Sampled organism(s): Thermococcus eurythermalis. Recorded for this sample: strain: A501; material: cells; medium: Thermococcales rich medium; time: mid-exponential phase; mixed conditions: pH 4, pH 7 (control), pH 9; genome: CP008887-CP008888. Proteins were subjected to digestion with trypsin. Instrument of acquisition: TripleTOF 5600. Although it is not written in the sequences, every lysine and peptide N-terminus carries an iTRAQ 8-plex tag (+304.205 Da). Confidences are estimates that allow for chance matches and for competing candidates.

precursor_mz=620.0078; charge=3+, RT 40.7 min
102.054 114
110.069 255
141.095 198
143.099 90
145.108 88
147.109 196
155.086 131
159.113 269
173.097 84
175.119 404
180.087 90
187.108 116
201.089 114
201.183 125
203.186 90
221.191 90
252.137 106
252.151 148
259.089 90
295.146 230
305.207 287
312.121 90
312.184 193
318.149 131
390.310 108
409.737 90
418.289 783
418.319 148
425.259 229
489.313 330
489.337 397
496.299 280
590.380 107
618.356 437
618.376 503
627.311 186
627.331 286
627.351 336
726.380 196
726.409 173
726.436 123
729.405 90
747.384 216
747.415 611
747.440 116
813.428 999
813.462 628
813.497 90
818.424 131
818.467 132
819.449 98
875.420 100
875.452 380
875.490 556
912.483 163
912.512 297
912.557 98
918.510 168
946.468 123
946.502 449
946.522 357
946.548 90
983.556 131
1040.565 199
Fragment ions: 175.12 [y1 +R] | 312.18 [y2 +H] | 425.26 [y3 +L] | 496.30 [y4 +A] | 627.33 [y5 +M] | 726.41 [y6 +V] | 813.43 [y7 +S] | 912.51 [y8 +V] | 983.56 [y9 +A] | 1040.57 [y10 +G] | 418.29 [b1 +I] | 489.34 [b2 +A] | 618.38 [b3 +E] | 747.42 [b4 +E] | 818.47 [b5 +A] | 875.49 [b6 +G] | 946.52 [b7 +A] | 295.15 [y2-NH3] | 729.41 [b4-H2O] | 390.31 [a1] | 590.38 [a3] | 918.51 [a7] | 159.11 [internal-VS-CO] | 187.11 [internal-VS] | 201.09 [internal-AE] | 259.09 [internal-EE] | 318.15 [internal-SVM] | 102.05 [imm(E)] | 110.07 [imm(H)]
Suggested sequence: IAEEAGAVSVMALHR
Conf.: firm
Runners-up: n/a
Modifications: only the fixed ones
Chemical formula: C73[13C]7H136N23[15N]O24S
Theoretical neutral mass: 1857.0085 Da
Share of listed intensity explained: 57%
Backbone bonds with an ion: 14 of 14
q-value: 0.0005
Protein match: Pyridoxal 5'-phosphate synthase subunit PdxS (pdxS, A0A097QR83)
Residues: 39-53
Protein's organism: Thermococcus eurythermalis
Neutral mass: 1857.002 Da
Order not shown by the fragments: none